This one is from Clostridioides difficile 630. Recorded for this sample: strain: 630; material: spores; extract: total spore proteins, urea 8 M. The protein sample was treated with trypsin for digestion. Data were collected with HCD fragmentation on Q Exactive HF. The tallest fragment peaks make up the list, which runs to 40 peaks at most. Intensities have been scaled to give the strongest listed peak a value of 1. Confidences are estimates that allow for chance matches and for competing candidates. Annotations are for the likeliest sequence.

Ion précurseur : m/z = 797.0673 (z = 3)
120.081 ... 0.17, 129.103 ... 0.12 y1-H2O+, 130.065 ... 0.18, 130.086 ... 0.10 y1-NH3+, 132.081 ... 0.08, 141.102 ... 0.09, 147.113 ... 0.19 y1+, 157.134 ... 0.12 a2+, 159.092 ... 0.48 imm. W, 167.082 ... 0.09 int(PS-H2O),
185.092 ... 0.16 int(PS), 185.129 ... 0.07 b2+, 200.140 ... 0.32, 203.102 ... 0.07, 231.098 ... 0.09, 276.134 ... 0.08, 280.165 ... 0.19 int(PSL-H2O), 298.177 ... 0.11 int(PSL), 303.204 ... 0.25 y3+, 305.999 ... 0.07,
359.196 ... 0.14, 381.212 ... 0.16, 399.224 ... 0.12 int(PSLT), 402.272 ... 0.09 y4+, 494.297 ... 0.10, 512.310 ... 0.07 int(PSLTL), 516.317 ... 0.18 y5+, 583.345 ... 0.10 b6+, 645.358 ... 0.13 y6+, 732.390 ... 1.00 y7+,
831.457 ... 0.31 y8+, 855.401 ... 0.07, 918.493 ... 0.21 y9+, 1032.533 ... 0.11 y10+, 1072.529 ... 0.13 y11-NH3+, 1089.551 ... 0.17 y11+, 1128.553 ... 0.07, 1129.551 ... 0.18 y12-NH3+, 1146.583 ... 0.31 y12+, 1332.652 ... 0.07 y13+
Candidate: LAPSLTLGC[Carbamidomethyl]GSWGGNSVSENVGVK
Confidence: very high, 99%
PTMs: carbamidomethylation on C9; Monoisotopic mass: 2388.1744 Da; Mass error: +2.4 ppm; Share of listed intensity explained: 75%; Bonds covered: 14 of 23